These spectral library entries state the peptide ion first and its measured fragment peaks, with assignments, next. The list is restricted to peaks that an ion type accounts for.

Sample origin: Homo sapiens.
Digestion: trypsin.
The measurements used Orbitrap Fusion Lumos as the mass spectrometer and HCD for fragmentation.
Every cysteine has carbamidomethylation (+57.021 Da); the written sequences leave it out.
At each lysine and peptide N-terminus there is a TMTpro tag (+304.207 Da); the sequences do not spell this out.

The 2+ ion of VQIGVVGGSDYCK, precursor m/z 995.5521
305.214:35 whole tag
376.288:40 a1
404.283:94 b1
451.320:52 y1
532.341:100 b2
611.350:38 y2
617.431:17 a3
645.425:61 b3
702.447:46 b4
774.413:58 y3
801.515:74 b5
889.440:16 y4
900.583:56 b6
976.472:18 y5
1033.492:22 y6
1090.515:97 y7
1189.582:65 y8
1216.684:34 b10
1345.673:74 y10
1458.757:32 y11
1569.792:23 y12-NH3
1586.813:22 y12
Probability correct: 0.99

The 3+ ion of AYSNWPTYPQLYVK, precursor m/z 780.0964
136.076:30 imm. Y
159.092:48 imm. W
171.113:5 PT-CO internal
181.097:23 PT-H2O internal
198.124:8 PQ-CO internal
199.108:8 PT internal
226.119:52 PQ internal
305.215:6 whole tag
339.203:30 PQL internal
344.161:8 PTY-H2O internal
362.171:3 PTY internal
376.252:15 b1
389.182:4 YPQ internal
451.320:76 y1
502.266:11 YPQL internal
517.814:5 y6-NH3²⁺
526.328:14 y6²⁺
539.315:15 b2
550.389:53 y2
587.282:4 PTYPQ internal
607.858:3 y7²⁺
626.347:15 b3
712.395:6 a4
713.452:70 y3
722.379:6 b4-H2O
740.390:99 b4
826.536:36 y4
898.473:35 a5
926.468:100 b5
937.568:6 y5-NH3
954.593:8 y5
1051.646:66 y6
1106.557:22 b7-H2O
1124.568:19 b7
1214.712:3 y7
1259.636:10 a8
1269.620:10 b8-H2O
1287.630:12 b8
Probability correct: 0.99